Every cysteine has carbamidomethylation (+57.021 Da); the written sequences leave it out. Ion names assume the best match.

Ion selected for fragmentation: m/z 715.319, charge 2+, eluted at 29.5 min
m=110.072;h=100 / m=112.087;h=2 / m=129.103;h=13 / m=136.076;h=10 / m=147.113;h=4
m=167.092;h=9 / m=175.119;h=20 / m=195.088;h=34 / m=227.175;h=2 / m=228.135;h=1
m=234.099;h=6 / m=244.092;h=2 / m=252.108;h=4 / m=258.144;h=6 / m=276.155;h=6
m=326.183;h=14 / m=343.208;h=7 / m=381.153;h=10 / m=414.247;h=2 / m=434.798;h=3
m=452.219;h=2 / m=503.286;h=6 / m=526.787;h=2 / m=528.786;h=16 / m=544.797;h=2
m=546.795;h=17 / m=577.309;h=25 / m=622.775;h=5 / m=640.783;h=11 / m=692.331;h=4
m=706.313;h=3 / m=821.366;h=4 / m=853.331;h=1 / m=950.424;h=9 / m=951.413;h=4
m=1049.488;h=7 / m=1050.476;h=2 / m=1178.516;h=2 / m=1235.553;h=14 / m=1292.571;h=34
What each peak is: Imm-H = 110.07 | Imm-R-NH3 = 112.09 | Imm-Y = 136.08 | a2 = 167.09 | y1 = 175.12 | b2 = 195.09 | b3-H2O = 234.10 | GGE internal = 244.09 | b3 = 252.11 | y3-NH3 = 326.18 | y3 = 343.21 | b4 = 381.15 | y4 = 414.25 | y5 = 577.31 | y6 = 692.33 | parent-H2O++ = 706.31 | b8 = 853.33 | y8 = 950.42 | y9 = 1049.49 | y11 = 1235.55 | y12 = 1292.57
Ranked matches: {"HGGEVEEDYAPAR": 0.99}
Mods: none | Chemical formula: C60H88N18O23 | Monoisotopic mass: 1428.6270 Da | Explained intensity: 74% | Cleavages seen: 10 of 12 | Neutral mass: 1428.623 Da

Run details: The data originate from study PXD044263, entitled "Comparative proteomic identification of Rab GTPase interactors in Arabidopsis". The analysed material came from Arabidopsis thaliana. Sample details: strain: Col-0; material: roots; treatment: naphthyl acetic acid; dose: 5 µM; time: 3 days after treatment (17 days growth); medium: 0.3x Murashige and Skoog, 1% sucrose, liquid; extract: anti-GFP co-immunoprecipitation of crosslinked microsomes. Peptides were generated by digestion with trypsin. Spectra from Q Exactive.